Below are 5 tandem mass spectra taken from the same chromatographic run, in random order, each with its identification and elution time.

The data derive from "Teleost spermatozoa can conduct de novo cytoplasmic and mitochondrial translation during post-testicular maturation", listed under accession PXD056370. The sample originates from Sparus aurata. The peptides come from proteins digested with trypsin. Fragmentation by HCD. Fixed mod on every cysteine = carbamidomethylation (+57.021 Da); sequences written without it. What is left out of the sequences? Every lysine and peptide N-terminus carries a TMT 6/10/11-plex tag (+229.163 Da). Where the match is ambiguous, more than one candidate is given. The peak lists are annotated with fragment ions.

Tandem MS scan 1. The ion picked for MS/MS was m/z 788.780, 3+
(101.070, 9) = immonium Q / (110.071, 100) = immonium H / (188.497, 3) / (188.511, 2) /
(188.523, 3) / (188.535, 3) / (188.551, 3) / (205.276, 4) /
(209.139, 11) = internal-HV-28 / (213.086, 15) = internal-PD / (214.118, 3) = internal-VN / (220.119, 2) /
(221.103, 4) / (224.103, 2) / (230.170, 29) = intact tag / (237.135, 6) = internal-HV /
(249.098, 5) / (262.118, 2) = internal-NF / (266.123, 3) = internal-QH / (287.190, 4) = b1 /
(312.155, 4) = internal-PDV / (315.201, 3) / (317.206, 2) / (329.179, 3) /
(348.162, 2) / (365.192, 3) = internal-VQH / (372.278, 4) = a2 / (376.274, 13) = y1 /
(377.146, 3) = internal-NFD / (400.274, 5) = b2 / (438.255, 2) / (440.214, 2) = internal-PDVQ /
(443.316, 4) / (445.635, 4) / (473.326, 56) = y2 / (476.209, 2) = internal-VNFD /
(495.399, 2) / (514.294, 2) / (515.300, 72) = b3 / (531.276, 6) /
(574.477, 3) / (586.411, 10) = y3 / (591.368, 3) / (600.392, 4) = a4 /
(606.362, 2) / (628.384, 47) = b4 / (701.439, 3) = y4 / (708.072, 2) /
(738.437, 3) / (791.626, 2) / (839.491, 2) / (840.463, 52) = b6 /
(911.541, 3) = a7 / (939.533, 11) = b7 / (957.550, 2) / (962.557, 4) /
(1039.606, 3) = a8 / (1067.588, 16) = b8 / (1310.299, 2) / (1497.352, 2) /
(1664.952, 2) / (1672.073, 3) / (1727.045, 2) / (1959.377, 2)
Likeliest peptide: GLDIPDVQHVVNFDLPK
Estimated confidence: firm
RT (min): 132.4

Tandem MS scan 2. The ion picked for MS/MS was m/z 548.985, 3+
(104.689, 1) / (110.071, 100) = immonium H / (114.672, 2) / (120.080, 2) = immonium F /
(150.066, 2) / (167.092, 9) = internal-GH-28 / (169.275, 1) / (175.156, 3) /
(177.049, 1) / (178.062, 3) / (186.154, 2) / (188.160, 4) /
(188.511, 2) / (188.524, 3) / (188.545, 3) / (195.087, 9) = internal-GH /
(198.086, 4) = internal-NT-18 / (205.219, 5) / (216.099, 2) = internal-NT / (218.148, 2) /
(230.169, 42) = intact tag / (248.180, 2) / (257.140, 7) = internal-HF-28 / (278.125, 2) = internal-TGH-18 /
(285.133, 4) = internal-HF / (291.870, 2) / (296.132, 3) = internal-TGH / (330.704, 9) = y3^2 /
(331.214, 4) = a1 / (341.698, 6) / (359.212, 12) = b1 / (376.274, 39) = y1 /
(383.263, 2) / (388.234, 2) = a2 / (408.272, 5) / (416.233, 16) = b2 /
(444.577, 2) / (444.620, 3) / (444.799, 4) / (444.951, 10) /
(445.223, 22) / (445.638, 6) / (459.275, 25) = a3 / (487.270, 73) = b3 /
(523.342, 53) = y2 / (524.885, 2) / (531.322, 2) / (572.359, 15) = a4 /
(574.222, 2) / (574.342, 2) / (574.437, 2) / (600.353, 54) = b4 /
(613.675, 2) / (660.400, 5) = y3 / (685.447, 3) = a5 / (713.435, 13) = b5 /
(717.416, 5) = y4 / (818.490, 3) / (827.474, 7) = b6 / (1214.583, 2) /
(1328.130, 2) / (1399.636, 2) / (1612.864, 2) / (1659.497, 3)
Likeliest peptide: EGALLNTGHFK
Estimated confidence: firm
RT (min): 86.3

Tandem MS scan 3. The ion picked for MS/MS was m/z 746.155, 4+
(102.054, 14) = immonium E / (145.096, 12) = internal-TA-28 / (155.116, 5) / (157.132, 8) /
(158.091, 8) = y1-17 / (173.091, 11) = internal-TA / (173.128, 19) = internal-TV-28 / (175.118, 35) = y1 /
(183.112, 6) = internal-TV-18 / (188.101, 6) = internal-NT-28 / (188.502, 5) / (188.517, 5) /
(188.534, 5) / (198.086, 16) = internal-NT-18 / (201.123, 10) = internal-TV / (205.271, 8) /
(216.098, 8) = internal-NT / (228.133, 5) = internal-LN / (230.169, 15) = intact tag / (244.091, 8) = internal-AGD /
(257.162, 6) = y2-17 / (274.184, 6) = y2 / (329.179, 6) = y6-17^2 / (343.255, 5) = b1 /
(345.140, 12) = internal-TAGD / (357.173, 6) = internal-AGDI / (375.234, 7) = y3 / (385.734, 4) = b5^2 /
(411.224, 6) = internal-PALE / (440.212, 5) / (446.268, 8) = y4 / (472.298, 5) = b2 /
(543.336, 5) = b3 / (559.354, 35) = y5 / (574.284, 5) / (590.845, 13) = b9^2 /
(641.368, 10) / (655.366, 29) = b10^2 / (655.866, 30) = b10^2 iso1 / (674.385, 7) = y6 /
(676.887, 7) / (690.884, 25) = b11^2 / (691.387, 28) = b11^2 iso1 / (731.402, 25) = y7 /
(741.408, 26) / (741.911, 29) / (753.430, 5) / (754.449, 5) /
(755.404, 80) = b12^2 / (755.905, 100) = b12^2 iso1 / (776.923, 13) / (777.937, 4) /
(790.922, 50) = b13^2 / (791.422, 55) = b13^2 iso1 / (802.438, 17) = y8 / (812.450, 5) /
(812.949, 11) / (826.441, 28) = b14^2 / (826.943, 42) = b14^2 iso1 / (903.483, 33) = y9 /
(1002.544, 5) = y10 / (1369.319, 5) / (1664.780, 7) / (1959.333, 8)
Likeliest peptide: LEAARPALEEAEAALNTVTAGDIATVR
Estimated confidence: firm
RT (min): 152.7

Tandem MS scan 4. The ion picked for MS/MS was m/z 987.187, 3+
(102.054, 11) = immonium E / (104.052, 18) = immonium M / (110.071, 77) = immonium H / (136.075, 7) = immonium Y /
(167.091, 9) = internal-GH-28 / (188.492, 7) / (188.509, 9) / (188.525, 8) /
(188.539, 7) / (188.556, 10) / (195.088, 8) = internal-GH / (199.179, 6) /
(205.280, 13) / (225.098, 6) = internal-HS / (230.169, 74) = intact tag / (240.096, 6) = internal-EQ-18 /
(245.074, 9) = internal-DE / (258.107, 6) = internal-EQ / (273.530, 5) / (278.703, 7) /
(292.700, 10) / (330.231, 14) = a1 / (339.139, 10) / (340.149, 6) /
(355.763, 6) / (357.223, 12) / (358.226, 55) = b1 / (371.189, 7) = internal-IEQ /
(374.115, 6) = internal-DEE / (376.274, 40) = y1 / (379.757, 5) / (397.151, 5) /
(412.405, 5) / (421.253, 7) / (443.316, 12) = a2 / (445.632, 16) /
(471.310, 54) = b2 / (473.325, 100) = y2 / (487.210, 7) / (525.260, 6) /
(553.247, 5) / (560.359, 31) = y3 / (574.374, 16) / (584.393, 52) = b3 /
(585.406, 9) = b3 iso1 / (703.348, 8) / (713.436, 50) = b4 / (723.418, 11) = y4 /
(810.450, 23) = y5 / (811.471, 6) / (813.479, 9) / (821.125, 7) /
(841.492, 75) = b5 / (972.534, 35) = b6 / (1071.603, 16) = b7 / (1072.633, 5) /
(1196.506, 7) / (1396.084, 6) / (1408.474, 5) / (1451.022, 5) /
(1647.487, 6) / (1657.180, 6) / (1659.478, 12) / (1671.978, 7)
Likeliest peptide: QIIEQMVIDEELLGDGHSYSPK
Estimated confidence: firm
RT (min): 140.7

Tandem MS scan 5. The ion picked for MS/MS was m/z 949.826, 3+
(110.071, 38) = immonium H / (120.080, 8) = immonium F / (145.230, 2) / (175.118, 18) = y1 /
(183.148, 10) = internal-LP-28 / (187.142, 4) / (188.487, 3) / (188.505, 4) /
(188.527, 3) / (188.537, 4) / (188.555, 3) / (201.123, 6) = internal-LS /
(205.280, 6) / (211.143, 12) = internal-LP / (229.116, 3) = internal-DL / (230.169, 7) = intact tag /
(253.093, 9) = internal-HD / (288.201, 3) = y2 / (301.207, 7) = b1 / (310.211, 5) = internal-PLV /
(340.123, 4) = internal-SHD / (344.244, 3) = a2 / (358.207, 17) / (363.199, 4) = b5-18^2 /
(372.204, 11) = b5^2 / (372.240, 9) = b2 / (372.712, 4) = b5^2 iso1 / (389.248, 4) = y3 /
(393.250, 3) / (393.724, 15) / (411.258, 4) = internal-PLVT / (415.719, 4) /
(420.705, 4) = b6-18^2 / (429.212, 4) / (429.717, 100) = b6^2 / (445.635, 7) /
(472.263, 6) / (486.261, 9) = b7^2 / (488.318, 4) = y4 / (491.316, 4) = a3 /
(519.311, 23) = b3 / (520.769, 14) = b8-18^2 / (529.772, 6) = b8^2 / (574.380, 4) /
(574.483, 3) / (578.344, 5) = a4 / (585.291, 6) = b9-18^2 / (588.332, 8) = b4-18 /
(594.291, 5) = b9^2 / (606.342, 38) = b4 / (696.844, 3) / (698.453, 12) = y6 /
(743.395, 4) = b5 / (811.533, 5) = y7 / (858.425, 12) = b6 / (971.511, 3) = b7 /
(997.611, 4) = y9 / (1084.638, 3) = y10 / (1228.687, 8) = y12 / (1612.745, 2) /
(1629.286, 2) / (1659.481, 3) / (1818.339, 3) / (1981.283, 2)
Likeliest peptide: AAFSHDLSEFGLDGSSGELPLVTIR
Estimated confidence: firm
RT (min): 140.7